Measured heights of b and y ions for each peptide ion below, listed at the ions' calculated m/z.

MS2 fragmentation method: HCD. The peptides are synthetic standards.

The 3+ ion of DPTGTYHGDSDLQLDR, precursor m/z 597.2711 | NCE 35
BEGIN PEAKS
175.119  62% (y_1)
213.087  29% (b_2)
290.146  16% (y_2)
314.135  15% (b_3)
322.690  2% (y_5++)
371.156  1% (b_4)
403.230  44% (y_3)
415.177  3% (b_8++)
472.204  1% (b_5)
516.207  6% (b_10++)
531.289  49% (y_4)
573.720  1% (b_11++)
578.273  86% (y_10++)
635.267  2% (b_6)
644.373  47% (y_5)
659.805  13% (y_11++)
710.329  8% (y_12++)
738.839  30% (y_13++)
759.400  12% (y_6)
772.326  2% (b_7)
789.363  46% (y_14++)
837.890  3% (y_15++)
846.432  33% (y_7)
944.374  2% (b_9)
961.458  19% (y_8)
1018.480  100% (y_9)
1031.406  5% (b_10)
1146.433  3% (b_11)
1155.539  23% (y_10)
1318.602  3% (y_11)
END PEAKS

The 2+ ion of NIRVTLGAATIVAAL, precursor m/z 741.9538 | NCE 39
BEGIN PEAKS
132.102  24% (y_1)
203.139  25% (y_2)
228.134  9% (b_2)
274.176  3% (y_3)
377.732  7% (b_7++)
384.235  8% (b_3)
413.251  38% (b_8++)
448.769  26% (b_9++)
483.304  5% (b_4)
499.293  39% (b_10++)
584.352  9% (b_5)
628.390  3% (y_13++)
697.436  22% (b_6)
754.457  32% (b_7)
825.494  58% (b_8)
896.531  53% (b_9)
997.579  100% (b_10)
1110.663  46% (b_11)
1209.731  6% (b_12)
1280.769  3% (b_13)
END PEAKS

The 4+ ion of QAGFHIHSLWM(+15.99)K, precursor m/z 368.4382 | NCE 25
BEGIN PEAKS
147.113  19% (y_1)
200.103  3% (b_2)
294.148  35% (y_2)
297.159  9% (y_4++)
340.675  9% (y_5++)
356.520  16% (y_8+++)
396.201  4% (b_7++)
405.543  14% (y_9+++)
409.205  13% (y_6++)
424.550  86% (y_10+++)
448.229  39% (y_11+++)
465.747  24% (y_7++)
480.228  100% (y_3)
534.276  39% (y_8++)
593.312  20% (y_4)
607.811  14% (y_9++)
636.321  31% (y_10++)
680.344  24% (y_5)
817.403  9% (y_6)
END PEAKS

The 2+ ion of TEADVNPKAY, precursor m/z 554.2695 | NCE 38
BEGIN PEAKS
182.081  17% (y_1)
231.098  100% (b_2)
253.118  8% (y_2)
302.135  9% (b_3)
381.213  20% (y_3)
417.162  13% (b_4)
478.266  88% (y_4)
516.230  3% (b_5)
592.309  14% (y_5)
630.273  1% (b_6)
691.377  9% (y_6)
806.404  6% (y_7)
877.441  18% (y_8)
926.458  1% (b_9)
1006.484  2% (y_9)
END PEAKS

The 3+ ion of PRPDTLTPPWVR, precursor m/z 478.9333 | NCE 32
BEGIN PEAKS
175.119  11% (y_1)
233.624  2% (b_4++)
254.161  13% (b_2)
274.187  3% (y_2)
279.163  19% (y_4++)
284.148  9% (b_5++)
327.690  61% (y_5++)
340.690  5% (b_6++)
378.214  1% (y_6++)
391.214  9% (b_7++)
439.740  1% (b_8++)
460.267  11% (y_3)
466.241  19% (b_4)
557.319  75% (y_4)
567.289  44% (b_5)
654.372  100% (y_5)
680.373  40% (b_6)
755.420  17% (y_6)
781.420  11% (b_7)
END PEAKS

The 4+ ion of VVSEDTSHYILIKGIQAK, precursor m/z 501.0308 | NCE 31
BEGIN PEAKS
147.113  43% (y_1)
199.144  42% (b_2)
218.150  16% (y_2)
346.208  8% (y_3)
516.314  74% (y_5)
529.635  21% (y_14+++)
572.649  7% (y_15+++)
573.866  6% (y_10++)
601.660  91% (y_16+++)
634.683  16% (y_17+++)
642.395  39% (y_11++)
644.409  61% (y_6)
685.911  24% (y_12++)
736.435  23% (y_13++)
757.493  37% (y_7)
793.949  100% (y_14++)
858.470  30% (y_15++)
870.577  26% (y_8)
901.986  39% (y_16++)
983.661  20% (y_9)
1146.724  9% (y_10)
END PEAKS

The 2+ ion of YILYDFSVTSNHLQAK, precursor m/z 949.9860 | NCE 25
BEGIN PEAKS
147.113  6% (y_1)
218.150  8% (y_2)
277.155  80% (b_2)
346.208  10% (y_3)
390.239  44% (b_3)
459.293  9% (y_4)
668.329  28% (b_5)
755.370  56% (y_13++)
797.426  33% (y_7)
811.912  100% (y_14++)
815.397  15% (b_6)
898.474  93% (y_8)
997.543  37% (y_9)
1001.498  9% (b_8)
1084.575  75% (y_10)
1231.643  50% (y_11)
1346.670  55% (y_12)
1440.679  13% (b_12)
1509.733  34% (y_13)
END PEAKS

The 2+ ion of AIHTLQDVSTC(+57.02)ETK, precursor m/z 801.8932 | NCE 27
BEGIN PEAKS
147.113  12% (y_1)
248.160  13% (y_2)
322.187  47% (b_3)
423.235  27% (b_4)
536.319  23% (b_5)
537.234  8% (y_4)
638.281  9% (y_5)
709.833  100% (y_12++)
725.313  21% (y_6)
824.382  13% (y_7)
878.473  13% (b_8)
939.409  19% (y_8)
1067.467  29% (y_9)
1180.551  33% (y_10)
1281.599  40% (y_11)
END PEAKS

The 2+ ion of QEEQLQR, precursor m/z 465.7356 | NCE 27
BEGIN PEAKS
175.119  95% (y_1)
258.108  11% (b_2)
303.178  91% (y_2)
387.151  12% (b_3)
416.262  93% (y_3)
544.320  69% (y_4)
673.363  100% (y_5)
802.405  14% (y_6)
END PEAKS

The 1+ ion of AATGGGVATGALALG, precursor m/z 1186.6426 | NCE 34
BEGIN PEAKS
143.081  5% (b_2)
189.123  6% (y_2)
244.129  12% (b_3)
260.160  3% (y_3)
301.151  57% (b_4)
358.172  15% (b_5)
373.245  3% (y_4)
415.194  51% (b_6)
514.262  100% (b_7)
585.299  51% (b_8)
602.351  3% (y_7)
686.347  22% (b_9)
743.368  44% (b_10)
814.405  52% (b_11)
927.489  21% (b_12)
998.527  11% (b_13)
END PEAKS